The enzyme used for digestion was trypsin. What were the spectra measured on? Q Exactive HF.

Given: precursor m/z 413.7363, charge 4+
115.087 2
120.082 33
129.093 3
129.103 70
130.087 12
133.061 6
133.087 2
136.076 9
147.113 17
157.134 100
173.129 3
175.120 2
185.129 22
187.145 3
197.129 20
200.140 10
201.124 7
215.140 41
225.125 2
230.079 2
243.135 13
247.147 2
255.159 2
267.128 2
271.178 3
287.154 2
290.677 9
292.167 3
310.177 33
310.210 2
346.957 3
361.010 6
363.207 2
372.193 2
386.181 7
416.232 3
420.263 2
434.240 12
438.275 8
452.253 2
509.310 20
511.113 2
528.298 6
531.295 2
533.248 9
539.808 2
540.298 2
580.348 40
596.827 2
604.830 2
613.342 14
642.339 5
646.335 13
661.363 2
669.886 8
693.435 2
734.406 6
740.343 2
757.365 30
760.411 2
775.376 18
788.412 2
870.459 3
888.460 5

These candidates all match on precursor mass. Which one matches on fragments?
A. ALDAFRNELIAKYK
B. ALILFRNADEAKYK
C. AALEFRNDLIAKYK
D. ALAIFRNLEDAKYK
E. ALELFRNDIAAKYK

Option E. How many b and y ions does each candidate match? 8 for A, 7 for B, 5 for C, 8 for D and 13 for E.

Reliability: confident, 99%
Identified fragments:
mz,ion
147.113,y1
310.177,y2
438.275,y3
509.310,y4
255.159,y4++
580.348,y5
290.677,y5++
693.435,y6
539.808,y9++
613.342,y10++
669.886,y11++
734.406,y12++
185.129,b2
129.103,y1-H2O
130.087,y1-NH3
292.167,y2-H2O
420.263,y3-H2O
531.295,y9-NH3++
604.830,y10-NH3++
661.363,y11-NH3++
157.134,a2
200.140,internal-AK
215.140,internal-LE-CO
225.125,internal-LE-H2O
230.079,internal-ND
243.135,internal-LE
271.178,internal-AAK
363.207,internal-AKY
386.181,internal-RND
434.240,internal-AAKY
533.248,internal-FRND
120.082,Imm-F
136.076,Imm-Y